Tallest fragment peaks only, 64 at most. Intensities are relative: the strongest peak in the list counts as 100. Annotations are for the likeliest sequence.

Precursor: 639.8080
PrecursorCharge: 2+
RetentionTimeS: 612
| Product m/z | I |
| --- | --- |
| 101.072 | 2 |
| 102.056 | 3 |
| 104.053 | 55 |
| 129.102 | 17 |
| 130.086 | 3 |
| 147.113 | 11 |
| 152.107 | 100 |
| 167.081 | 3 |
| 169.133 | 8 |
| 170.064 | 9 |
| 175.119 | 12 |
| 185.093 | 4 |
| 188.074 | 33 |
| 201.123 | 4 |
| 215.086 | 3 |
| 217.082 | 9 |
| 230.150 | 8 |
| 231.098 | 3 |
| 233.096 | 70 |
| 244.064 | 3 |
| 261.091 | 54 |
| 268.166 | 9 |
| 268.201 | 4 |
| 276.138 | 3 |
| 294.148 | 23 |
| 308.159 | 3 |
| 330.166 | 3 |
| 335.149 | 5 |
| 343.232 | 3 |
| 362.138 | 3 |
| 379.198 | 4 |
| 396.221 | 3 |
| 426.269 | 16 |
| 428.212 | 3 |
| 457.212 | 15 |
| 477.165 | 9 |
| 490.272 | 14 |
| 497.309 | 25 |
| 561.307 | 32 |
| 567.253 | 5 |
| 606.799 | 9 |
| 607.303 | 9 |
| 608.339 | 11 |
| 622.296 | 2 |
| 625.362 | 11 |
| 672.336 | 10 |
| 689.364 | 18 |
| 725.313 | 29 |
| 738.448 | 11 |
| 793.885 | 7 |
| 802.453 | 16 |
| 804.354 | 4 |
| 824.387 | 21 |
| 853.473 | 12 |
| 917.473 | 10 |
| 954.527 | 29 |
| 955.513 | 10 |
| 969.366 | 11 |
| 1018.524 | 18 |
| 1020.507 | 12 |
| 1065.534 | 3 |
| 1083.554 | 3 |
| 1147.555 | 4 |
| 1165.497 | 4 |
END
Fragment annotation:
101.07 immonium Q
102.06 immonium E
104.05 immonium M
129.10 y1-H2O
130.09 y1-NH3
147.11 y1
217.08 int(TD)
230.15 y2-CH4SO
231.10 int(ET)
233.10 a2
261.09 b2
268.17 int(AK[+68.0262])
276.14 y2-H2O
294.15 y2
330.17 int(TDL)
362.14 b3
396.22 int(QAK[+68.0262])
426.27 y3-CH4SO
428.21 int(DLQA)
477.17 b4
490.27 y3
497.31 y4-CH4SO
561.31 y4
625.36 y5-CH4SO
672.34 y5-NH3
689.36 y5
738.45 y6-CH4SO
802.45 y6
853.47 y7-CH4SO
917.47 y7
954.53 y8-CH4SO
1018.52 y8
Leading candidate: METDLQAK[+68.0262]M[+15.9949]K
Confidence in the match: 99%
Chemical formula: C53H91N13O19S2 | Theoretical neutral mass: 1277.5996 Da | Precursor mass error: +1.5 ppm | Cleavages seen: 8 of 9 | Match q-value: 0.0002 | Protein's organism: Escherichia coli | Neutral mass: 1277.601 Da

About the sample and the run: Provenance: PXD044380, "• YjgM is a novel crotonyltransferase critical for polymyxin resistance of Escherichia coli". Organism of origin: Escherichia coli. The study asks whether lysine crotonylation occurs in Escherichia coli and how the crotonyltransferase YjgM affects polymyxin resistance through crotonylation of PmrA. Crotonylated peptides were enriched from whole-cell protein digests and analysed by LC-MS/MS. Only one wild-type run is deposited here. Proteins were cut into peptides with trypsin. The measurements used Q Exactive as the mass spectrometer and HCD for fragmentation.